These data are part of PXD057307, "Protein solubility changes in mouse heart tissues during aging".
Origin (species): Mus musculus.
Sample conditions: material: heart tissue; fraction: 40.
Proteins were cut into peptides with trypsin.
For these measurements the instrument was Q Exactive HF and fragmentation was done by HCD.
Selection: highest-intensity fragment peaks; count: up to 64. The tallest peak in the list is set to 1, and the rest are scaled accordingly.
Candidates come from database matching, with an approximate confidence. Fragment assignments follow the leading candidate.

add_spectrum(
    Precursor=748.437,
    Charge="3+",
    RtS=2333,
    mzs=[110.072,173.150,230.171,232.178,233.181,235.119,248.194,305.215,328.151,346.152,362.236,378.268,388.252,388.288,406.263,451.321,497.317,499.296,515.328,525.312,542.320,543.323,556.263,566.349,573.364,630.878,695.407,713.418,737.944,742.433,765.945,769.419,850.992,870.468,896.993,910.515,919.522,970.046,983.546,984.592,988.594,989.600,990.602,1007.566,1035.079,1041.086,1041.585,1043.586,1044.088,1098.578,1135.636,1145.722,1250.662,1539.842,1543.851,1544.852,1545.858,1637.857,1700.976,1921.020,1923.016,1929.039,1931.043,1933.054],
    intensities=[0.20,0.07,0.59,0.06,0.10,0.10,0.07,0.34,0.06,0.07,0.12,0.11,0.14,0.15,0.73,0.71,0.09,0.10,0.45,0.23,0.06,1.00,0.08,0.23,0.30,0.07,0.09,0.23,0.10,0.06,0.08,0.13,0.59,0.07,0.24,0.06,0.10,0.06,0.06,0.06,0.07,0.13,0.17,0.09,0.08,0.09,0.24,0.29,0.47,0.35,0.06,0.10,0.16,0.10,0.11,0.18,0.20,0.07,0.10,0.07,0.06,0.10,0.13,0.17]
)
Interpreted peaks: [(451.32, "y1 +K(tmtpro)"), (566.35, "y2 +D"), (713.42, "y3 +F"), (1145.72, "y4 +K(tmtpro)"), (573.36, "y4^2"), (630.88, "y5^2 +D"), (737.94, "y7^2 +TL"), (1700.98, "y9 +PE"), (850.99, "y9^2"), (919.52, "y10^2 +H"), (406.26, "b1 +(tmtpro)-T"), (543.32, "b2 +H"), (769.42, "b4 +PE"), (870.47, "b5 +T"), (983.55, "b6 +L"), (1098.58, "b7 +D"), (765.95, "b8^2 +K(tmtpro)"), (896.99, "b10^2 +FD"), (695.41, "y3-H2O"), (910.52, "y10-H2O^2"), (525.31, "b2-H2O"), (378.27, "a1"), (515.33, "a2"), (742.43, "precursor-H2O^3"), (235.12, "int. HP"), (328.15, "int. PET"), (556.26, "int. PETLD"), (110.07, "immonium H"), (305.22, "tag ion")]
Leading candidate: (tmtpro)-THPETLDK(tmtpro)FDK(tmtpro) [almost certain]
Modified residues: a TMTpro tag on the N-terminus, a TMTpro tag on K8 and a TMTpro tag on K11
Theoretical neutral mass: 2242.2779 Da
Matched intensity: 59%
Bond coverage: 9 of 10
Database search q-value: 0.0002
Protein match: Myoglobin (Mb, P04247)
Residues: 36-46
Order not fixed by the main ion series: P3-E4